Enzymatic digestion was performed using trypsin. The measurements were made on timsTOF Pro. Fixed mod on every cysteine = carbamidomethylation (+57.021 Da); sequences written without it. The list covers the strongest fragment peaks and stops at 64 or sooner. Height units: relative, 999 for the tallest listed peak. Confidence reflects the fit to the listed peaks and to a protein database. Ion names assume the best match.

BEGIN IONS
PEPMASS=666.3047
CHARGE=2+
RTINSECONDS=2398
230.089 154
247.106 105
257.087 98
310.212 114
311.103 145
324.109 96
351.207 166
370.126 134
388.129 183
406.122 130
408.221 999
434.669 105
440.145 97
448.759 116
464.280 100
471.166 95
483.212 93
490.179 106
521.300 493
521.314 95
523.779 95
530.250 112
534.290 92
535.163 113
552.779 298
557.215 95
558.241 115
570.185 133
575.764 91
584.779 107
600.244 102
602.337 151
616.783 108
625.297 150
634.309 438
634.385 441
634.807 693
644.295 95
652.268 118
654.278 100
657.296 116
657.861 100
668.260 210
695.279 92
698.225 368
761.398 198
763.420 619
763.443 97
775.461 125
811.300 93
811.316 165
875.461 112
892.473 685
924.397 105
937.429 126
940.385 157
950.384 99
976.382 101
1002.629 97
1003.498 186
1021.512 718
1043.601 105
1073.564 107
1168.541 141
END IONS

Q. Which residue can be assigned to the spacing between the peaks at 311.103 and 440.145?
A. The interval measures 129.042 and matches glutamate (E), residue mass 129.043.

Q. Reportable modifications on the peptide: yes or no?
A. Yes, this peptide has oxidation on M2.

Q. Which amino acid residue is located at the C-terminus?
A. Lysine, K.

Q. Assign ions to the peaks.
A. 351.207 (y3+) | 408.221 (y4+) | 521.314 (y5+) | 634.385 (y6+) | 763.443 (y7+) | 892.473 (y8+) | 1021.512 (y9+) | 1168.541 (y10+) | 584.779 (y10++) | 311.103 (b2+) | 440.145 (b3+) | 698.225 (b5+) | 811.316 (b6+) | 924.397 (b7+) | 875.461 (y8-NH3+) | 1003.498 (y9-H2O+) | 552.779 (y10-CH4SO++) | 575.764 (y10-H2O++) | 247.106 (b2-CH4SO+) | 634.309 (parent-CH4SO++) | 657.296 (parent-H2O++) | 535.163 (int(M(ox)EEE))

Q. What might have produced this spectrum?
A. YM(ox)EEEILGFGK
Estimated probability: 0.99

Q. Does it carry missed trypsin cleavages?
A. There are none.